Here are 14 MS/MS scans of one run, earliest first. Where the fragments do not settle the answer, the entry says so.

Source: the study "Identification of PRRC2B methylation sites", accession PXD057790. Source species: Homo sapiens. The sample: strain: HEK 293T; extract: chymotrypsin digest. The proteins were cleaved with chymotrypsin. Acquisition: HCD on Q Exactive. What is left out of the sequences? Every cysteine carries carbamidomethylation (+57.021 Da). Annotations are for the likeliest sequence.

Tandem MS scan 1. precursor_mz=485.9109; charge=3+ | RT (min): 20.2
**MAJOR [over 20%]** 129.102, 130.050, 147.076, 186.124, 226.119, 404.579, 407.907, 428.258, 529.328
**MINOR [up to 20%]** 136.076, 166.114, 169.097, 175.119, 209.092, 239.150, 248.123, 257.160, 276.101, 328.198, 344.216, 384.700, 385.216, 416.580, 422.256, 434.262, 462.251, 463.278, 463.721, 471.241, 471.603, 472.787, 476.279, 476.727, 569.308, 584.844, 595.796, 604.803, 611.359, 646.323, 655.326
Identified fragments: y1 147.076; y2 248.123; b2 186.124; b3 257.160; b4 328.198; b5 385.216; b7 569.308; b14++ 604.803; b15++ 655.326; y1-NH3 130.050; b2-NH3 169.097; b3-H2O 239.150; b14-H2O++ 595.796; b15-H2O++ 646.323; int AGP 226.119
Assignment: GKAAGPSLSHTSGGTQ
Match confidence: probable
Next best: n/a
Species: Homo sapiens
Neutral mass: 1454.711 Da
Order taken from the database: G1-K2, P6-S7, L8-G14

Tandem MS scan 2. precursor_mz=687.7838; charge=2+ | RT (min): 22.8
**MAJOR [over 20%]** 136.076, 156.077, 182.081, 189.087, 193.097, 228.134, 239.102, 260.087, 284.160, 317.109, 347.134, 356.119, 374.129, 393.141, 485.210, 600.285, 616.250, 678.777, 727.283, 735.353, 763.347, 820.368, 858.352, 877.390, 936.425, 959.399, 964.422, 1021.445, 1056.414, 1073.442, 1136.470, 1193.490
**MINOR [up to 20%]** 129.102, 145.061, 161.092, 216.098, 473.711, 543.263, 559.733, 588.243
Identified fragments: y1 182.081; y2 239.102; b7 543.263; b8 600.285; b9 763.347; b10 820.368; b11 877.390; b12 964.422; b13 1021.445; b14 1136.470; b15 1193.490; y4-H2O 393.141; b12-H2O++ 473.711; b14-H2O++ 559.733; b15-H2O++ 588.243; a9 735.353; a12 936.425; parent-H2O++ 678.777; int GS 145.061; int SGD 260.087; int GSGD 317.109; imm Y 136.076
Assignment: GGSR(+14.02)GGGGYGGSGDGY
Match confidence: likely
Next best: n/a
Neutral mass: 1373.553 Da

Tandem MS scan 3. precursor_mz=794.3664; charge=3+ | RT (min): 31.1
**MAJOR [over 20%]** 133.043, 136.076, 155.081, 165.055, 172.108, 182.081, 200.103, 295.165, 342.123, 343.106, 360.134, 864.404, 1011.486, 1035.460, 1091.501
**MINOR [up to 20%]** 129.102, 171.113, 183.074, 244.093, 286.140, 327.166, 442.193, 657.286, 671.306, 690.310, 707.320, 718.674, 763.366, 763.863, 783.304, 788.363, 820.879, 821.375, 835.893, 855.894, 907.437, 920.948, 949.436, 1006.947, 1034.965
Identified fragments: y1 182.081; y2 295.165; y17++ 1011.486; y18++ 1091.501; b2 200.103; b3 360.134; b2-NH3 183.074; b3-H2O 342.123; b3-NH3 343.106; b7-H2O 783.304; b11-H2O++ 657.286; b12-NH3++ 707.320; b13-H2O++ 763.366; b13-NH3++ 763.863; b14-H2O++ 820.879; b14-NH3++ 821.375; b16-NH3++ 949.436; b17-NH3++ 1006.947; b18-H2O++ 1034.965; b18-NH3++ 1035.460; a2 172.108; parent-H2O+++ 788.363; int GL 171.113; int QD 244.093; int N(+0.98)GL 286.140; int PTQ 327.166; int PTQD 442.193; imm C(cam) 133.043; imm Y 136.076
Assignment: QACPTQDCNKKVIDQQN(+0.98)GLY
Match confidence: possible
Next best: QACPTQDCN(+0.98)KKVIDQQNGLY (unlikely)
The site of the modification is ambiguous.
Neutral mass: 2380.077 Da

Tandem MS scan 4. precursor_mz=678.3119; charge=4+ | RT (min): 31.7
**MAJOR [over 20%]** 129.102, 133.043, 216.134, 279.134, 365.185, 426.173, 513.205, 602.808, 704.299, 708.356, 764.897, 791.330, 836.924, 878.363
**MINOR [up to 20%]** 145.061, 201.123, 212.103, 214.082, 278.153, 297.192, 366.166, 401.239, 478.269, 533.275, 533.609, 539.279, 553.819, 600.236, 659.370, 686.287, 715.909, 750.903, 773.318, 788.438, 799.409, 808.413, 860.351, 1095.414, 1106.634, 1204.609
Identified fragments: y2 279.134; y3 366.166; y7 704.299; y8 791.330; y9 878.363; y11 1095.414; b10 1204.609; b10++ 602.808; b13++ 708.356; b14++ 764.897; b15++ 808.413; b15+++ 539.279; b16++ 836.924; y7-H2O 686.287; y8-H2O 773.318; y9-H2O 860.351; b10-H3PO4 1106.634; b10-H3PO4++ 553.819; b13-H3PO4++ 659.370; b14-H3PO4++ 715.909; b15-H2O++ 799.409; int SG 145.061; int LS 201.123; int PGG 212.103; imm C(cam) 133.043
Assignment: KVKRS(+79.97)PDEALPGGLSGCSSGSGHSPY
Match confidence: likely
Next best: n/a
Neutral mass: 2709.218 Da

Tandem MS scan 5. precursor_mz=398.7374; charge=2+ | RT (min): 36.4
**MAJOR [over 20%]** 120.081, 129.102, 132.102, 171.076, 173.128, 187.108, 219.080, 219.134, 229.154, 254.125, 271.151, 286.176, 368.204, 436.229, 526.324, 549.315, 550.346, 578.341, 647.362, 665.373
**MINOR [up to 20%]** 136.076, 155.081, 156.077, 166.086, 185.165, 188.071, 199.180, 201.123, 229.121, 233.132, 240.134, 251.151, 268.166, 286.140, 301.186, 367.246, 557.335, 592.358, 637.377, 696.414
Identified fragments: y1 132.102; y2 219.134; y5 526.324; b2 271.151; b3 368.204; b4++ 233.132; b5 578.341; b6 665.373; y2-H2O 201.123; b2-NH3 254.125; b6-H2O 647.362; a5 550.346; a6 637.377
Assignment: NRPPLSL
Match confidence: confident
Next best: n/a
Species: Homo sapiens
Neutral mass: 795.460 Da
Order taken from the database: N1-R2

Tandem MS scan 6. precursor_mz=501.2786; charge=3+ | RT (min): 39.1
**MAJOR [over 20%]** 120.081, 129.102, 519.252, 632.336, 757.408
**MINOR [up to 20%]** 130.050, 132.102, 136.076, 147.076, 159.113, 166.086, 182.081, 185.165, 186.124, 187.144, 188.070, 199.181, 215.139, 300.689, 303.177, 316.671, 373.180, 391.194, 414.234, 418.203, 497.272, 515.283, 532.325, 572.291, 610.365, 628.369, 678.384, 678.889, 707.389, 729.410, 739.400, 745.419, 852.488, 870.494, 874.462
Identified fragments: y1 147.076; y2 303.177; y3 418.203; y4 519.252; y5 632.336; y5++ 316.671; y6 745.419; y7 874.462; b2 186.124; b4 414.234; b5 515.283; b6 628.369; b7 757.408; b8 870.494; b12++ 678.384; y1-NH3 130.050; b5-H2O 497.272; b7-H2O 739.400; b8-H2O 852.488; a7 729.410; int TI-CO 187.144; int TI 215.139; int TDR 373.180; b12++ isotope 678.889
Assignment: GKIDTIEIITDRQ
Match confidence: confident
Next best: n/a
Species: Homo sapiens
Neutral mass: 1500.814 Da
Order taken from the database: G1-K2, I3-D4

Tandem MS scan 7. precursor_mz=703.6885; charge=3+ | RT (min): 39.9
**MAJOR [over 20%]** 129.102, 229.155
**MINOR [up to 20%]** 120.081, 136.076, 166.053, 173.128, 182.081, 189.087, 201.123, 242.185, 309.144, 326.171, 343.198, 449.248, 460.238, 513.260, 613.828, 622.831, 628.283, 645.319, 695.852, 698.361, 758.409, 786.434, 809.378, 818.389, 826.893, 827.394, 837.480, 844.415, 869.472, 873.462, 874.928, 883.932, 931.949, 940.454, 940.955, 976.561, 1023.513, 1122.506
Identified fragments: y2 229.155; y3 343.198; y7 786.434; y8 873.462; b2 242.185; b8 844.415; b10 1122.506; b15++ 826.893; b17++ 940.454; y3-NH3 326.171; b8-NH3 827.394; b16-NH3++ 874.928; b17-NH3++ 931.949; int LS-CO 173.128; int ST 189.087; int LS 201.123; imm Y 136.076; b17++ isotope 940.955
Assignment: IKNNASTDYDLSDKSINPL at M+1
Match confidence: probable
Next best: n/a
Species: Homo sapiens
Neutral mass: 2108.044 Da (M+1 peak)
Order taken from the database: I1-K2, N3-D8, Y9-D10, D13-S15, P18-L19

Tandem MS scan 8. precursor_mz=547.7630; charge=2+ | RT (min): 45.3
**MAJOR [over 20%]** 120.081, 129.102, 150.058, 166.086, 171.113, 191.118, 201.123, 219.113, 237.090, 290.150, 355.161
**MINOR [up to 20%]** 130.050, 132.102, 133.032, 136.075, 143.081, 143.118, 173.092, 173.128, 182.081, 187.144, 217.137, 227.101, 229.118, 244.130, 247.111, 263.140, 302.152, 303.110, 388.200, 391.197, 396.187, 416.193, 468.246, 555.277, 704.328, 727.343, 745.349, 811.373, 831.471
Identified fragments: y1 150.058; y2 237.090; y6 704.328; b2 219.113; b3 290.150; b4 391.197; b7 745.349; b7-H2O 727.343; a2 191.118; int AT 173.092; int IS-CO 173.128; int IS 201.123; int PE 227.101; int PEQ 355.161; int PEQI 468.246; int PEQIS 555.277; imm F 120.081
Assignment: AFATPEQISM
Match confidence: confident
Next best: n/a
Species: Homo sapiens
Neutral mass: 1093.511 Da
Order taken from the database: A1-F2, P5-Q7

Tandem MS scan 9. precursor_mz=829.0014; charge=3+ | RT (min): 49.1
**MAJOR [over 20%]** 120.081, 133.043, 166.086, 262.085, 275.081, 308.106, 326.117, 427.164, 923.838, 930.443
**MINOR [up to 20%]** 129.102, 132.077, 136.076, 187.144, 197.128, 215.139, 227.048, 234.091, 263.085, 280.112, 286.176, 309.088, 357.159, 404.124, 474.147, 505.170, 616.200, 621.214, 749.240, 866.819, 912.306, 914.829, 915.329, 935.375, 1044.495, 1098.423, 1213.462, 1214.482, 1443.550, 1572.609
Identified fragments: y1 166.086; y2 326.117; y3 427.164; b2 275.081; b3 404.124; b4 505.170; b6 749.240; b7 912.306; b15++ 923.838; y2-H2O 308.106; b5-H2O 616.200; b15-H2O++ 914.829; b15-NH3++ 915.329; int IT-CO 187.144; int IT-H2O 197.128; int IT 215.139; int TC-CO 234.091; int TC 262.085; int DEND 474.147; imm F 120.081; imm C(cam) 133.043; imm Y 136.076
Assignment: NCETEDYGEKFDENDVITCF
Match confidence: probable
Next best: n/a
Species: Homo sapiens
Neutral mass: 2483.982 Da
Order taken from the database: N1-C2, E5-D6, G8-D15, V16-I17

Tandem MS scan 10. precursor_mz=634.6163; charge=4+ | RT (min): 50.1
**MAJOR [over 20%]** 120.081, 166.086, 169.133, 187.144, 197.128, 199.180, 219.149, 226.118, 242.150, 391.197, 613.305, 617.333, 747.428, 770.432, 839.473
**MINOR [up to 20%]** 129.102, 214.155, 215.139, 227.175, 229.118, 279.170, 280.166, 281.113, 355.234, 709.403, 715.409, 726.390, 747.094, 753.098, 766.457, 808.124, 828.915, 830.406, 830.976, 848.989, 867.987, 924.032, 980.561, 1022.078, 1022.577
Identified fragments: y1 166.086; y2 279.170; y15++ 848.989; y21+++ 770.432; y22+++ 808.124; b2 227.175; b8 839.473; b14++ 766.457; b15++ 830.976; b18++ 980.561; b21+++ 753.098; a2 199.180; int PV-CO 169.133; int TI-CO 187.144; int PV 197.128; int TI 215.139; int VE 229.118; imm F 120.081
Assignment: LLGRVGQDPVLRQVEGKNPVTIF
Match confidence: probable
Next best: n/a
Neutral mass: 2534.436 Da
Order taken from the database: G3-D8, P9-V14, G16-N18, P19-T21

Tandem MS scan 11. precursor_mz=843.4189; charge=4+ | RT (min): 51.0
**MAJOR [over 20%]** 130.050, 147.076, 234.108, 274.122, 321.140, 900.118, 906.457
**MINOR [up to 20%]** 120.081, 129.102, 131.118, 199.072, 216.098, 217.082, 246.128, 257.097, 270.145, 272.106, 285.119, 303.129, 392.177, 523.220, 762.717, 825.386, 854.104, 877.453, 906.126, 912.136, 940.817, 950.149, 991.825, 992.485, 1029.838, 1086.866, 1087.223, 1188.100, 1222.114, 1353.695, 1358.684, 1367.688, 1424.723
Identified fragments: y1 147.076; y2 234.108; y3 321.140; y4 392.177; y5 523.220; b2 274.122; b22+++ 854.104; b24++ 1367.688; y1-NH3 130.050; y2-H2O 216.098; y2-NH3 217.082; y3-H2O 303.129; b21-H2O++ 1222.114; b24-H2O++ 1358.684; a2 246.128; imm F 120.081
Assignment: ICSQEESIKPKNIVEKIDFDSVSSIMASSQ at M+1
Match confidence: likely
Next best: ICSQEESIKPKN(+0.98)IVEKIDFDSVSSIMASSQ (unlikely)
The 1 Da shift has two readings: isotope or deamidation.
Species: Homo sapiens
Neutral mass: 3369.646 Da (M+1 peak)

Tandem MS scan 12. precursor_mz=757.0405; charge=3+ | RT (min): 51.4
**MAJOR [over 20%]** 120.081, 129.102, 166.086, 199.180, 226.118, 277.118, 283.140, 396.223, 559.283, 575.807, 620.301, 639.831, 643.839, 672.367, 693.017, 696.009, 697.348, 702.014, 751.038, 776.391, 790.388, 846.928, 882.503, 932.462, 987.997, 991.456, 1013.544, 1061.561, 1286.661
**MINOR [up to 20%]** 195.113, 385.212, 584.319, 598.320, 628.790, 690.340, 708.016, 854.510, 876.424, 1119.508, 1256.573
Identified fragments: y1 166.086; y6 690.340; y7 876.424; y8 991.456; y9 1119.508; y10 1256.573; y10++ 628.790; b5 559.283; b6 672.367; b7++ 385.212; b8 882.503; b9 1013.544; b10++ 575.807; b11++ 639.831; b12++ 697.348; b13++ 790.388; b14++ 846.928; b17++ 987.997; y2-H2O 277.118; a8 854.510; parent-H2O+++ 751.038; int N(-17.03)GK 283.140; int LN(-17.03)GK 396.223; imm F 120.081
Assignment: RSVSELPIMHQDWLN(-17.03)GKEF
Match confidence: likely
Next best: n/a
Neutral mass: 2268.100 Da

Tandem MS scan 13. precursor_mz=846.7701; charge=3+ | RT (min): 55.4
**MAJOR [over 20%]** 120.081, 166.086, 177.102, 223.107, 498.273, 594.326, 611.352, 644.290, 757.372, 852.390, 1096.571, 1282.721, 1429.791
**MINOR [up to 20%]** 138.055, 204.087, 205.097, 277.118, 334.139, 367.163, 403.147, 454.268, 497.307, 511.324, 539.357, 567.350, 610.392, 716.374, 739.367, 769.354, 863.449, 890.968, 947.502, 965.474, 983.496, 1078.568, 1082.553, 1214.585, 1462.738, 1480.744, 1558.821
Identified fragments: y1 166.086; y2 223.107; y11 1214.585; y16++ 890.968; y17++ 947.502; b4 403.147; b6 644.290; b7 757.372; y2-H2O 205.097; y3-H2O 334.139; b7-H2O 739.367; int FE 277.118; int PVEK 454.268; int PVEKL 567.350; imm F 120.081
Assignment: GSEEQLLPVEKLPKYAQAGFEGF at M+1
Match confidence: probable
Next best: n/a
Species: Homo sapiens
Neutral mass: 2537.288 Da (M+1 peak)
Order taken from the database: G1-E4, Q5-L6, P8-L12, P13-E21

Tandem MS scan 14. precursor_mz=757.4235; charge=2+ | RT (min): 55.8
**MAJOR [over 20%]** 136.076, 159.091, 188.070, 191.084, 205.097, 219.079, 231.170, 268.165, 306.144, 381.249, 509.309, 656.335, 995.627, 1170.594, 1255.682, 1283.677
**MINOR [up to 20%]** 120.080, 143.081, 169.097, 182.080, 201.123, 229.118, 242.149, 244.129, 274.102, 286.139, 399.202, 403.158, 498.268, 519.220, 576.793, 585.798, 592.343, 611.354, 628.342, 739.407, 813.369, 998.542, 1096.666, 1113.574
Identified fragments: y2 231.170; y9 995.627; y10 1096.666; b2 219.079; b5 519.220; b9 998.542; b10 1113.574; b11 1170.594; b11++ 585.798; b12 1283.677; b11-H2O++ 576.793; a2 191.084; a12 1255.682; int IDG 286.139
Assignment: SMAQTPRLIDGIVL
Match confidence: confident
Next best: n/a
Species: Homo sapiens
Neutral mass: 1512.832 Da
Order taken from the database: S1-M2, A3-Q4, P6-I9, V13-L14